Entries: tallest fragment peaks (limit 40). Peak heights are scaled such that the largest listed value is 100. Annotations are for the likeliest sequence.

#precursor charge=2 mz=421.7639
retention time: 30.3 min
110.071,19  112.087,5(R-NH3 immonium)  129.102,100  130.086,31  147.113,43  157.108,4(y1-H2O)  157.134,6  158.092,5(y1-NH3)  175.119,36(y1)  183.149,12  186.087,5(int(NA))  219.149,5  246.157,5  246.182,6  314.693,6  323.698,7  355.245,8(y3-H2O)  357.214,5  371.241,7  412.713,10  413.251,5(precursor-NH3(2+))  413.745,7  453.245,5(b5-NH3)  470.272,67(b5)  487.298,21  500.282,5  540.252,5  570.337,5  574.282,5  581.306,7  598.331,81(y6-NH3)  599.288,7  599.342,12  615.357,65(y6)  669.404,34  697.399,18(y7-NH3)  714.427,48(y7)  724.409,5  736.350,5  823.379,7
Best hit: KVGNAVVR, probability 99%
Modifications: none
Formula: C36H67N13O10
Error: -0.2 ppm
Explained intensity: 48%

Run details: The proteins underwent trypsin digestion. Fragmentation was carried out by HCD, with Orbitrap Exploris 480 as the instrument.